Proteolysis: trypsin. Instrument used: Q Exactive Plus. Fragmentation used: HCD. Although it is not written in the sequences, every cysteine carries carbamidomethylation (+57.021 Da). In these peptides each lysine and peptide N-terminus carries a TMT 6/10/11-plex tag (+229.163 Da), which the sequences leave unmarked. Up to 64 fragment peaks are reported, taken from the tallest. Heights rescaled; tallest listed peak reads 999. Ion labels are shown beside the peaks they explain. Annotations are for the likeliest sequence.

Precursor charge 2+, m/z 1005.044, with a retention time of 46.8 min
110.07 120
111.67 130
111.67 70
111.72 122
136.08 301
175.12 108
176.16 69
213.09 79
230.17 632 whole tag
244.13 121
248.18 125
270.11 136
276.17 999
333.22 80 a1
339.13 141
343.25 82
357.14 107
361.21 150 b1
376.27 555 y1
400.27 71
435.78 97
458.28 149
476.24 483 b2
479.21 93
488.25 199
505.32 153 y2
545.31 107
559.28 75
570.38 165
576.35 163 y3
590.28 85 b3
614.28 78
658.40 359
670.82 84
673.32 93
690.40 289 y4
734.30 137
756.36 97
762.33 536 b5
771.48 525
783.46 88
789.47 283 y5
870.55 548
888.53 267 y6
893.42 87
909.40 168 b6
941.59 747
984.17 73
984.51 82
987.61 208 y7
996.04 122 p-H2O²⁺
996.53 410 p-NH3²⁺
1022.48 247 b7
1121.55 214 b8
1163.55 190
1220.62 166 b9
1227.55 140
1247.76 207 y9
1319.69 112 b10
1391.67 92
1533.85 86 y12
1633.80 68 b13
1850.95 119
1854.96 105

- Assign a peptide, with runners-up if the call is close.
  * MDNGDFIVVVNAEK, probability 0.99

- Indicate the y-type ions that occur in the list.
  y1, y2, y3, y4, y5, y6, y7, y9 and y12.

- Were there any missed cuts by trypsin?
  None were missed.